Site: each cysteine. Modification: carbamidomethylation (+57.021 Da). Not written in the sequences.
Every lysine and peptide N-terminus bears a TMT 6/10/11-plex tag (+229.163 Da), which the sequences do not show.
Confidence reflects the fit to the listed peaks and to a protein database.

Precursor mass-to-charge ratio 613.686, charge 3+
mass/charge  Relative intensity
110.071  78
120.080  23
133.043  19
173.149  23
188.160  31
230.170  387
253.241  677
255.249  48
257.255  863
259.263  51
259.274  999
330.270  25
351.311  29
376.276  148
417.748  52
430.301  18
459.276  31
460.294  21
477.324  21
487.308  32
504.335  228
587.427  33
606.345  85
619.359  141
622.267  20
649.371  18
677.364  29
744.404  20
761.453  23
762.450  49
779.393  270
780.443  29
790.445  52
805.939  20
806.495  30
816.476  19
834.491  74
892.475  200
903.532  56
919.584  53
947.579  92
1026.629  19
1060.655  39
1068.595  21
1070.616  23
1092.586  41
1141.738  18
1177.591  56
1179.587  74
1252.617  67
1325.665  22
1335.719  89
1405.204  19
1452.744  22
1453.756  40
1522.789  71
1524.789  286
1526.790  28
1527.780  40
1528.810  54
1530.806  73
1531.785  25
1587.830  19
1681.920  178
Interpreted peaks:
376.276 → y(1) +K
504.335 → y(2) +Q
619.359 → y(3) +D
779.393 → y(4) +C
892.475 → y(5) +L
1092.586 → y(7) +SI
1252.617 → y(8) +C
587.427 → b(1) +K
834.491 → b(3) +CS
417.748 → b(3)(2+)
947.579 → b(4) +I
1060.655 → b(5) +L
1335.719 → b(7) +CD
487.308 → y(2)-NH3
816.476 → b(3)-H2O
806.495 → a(3)
919.584 → a(4)
133.043 → immonium C(cam)
230.170 → intact tag
Sequence: KCSILCDQK
Confidence: 99%
Other candidates: none
PTMs: only the fixed ones
Elemental formula: C70[13C]12H142N17[15N]3O22S2
Residues whose order the peaks leave open: none

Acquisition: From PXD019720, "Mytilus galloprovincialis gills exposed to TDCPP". In terms of species, the sample is from Mytilus galloprovincialis. The sample was digested using trypsin. Acquired on LTQ Orbitrap Elite.